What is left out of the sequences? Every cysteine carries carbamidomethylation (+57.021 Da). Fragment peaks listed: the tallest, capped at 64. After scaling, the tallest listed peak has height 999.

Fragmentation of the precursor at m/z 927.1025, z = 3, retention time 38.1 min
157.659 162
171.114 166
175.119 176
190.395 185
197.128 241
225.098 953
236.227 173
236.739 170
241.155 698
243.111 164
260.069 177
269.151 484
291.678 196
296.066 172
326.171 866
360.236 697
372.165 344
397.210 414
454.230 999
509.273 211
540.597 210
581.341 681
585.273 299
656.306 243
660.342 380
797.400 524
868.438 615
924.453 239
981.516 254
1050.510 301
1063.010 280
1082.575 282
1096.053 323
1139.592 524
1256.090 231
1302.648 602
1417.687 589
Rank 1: (+26.02)-IEGAGMAFESETIDYGTIAHNADGKR [probable, 90%]
Mass error: -2.2 ppm
Bond coverage: 17 of 25
Protein: DUF1573 domain-containing protein (Fjoh_1722, A5FJ62)
Neutral mass: 2778.286 Da
Order taken from the database: I1-E2, F8-E9, S10-I13, N21-D23, G24-K25
Interpreted peaks:
454.23	b5
326.17	b3
241.16	a2
360.24	y3
868.44	y8
1302.65	y12
1417.69	y13
797.40	y7
1139.59	y11
269.15	b2
397.21	b4
660.34	y6
585.27	b6
1082.58	y10
981.52	y9
656.31	b7
924.45	y17++
1256.09	y24++
175.12	y1

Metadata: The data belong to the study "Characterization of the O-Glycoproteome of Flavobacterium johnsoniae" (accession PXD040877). Sample species: Flavobacterium johnsoniae UW101. Sample details: strain: UW101; extract: SDS-PAGE gel bands, trypsin digest. Proteins were cut into peptides with trypsin. The instrument was Orbitrap Fusion Lumos.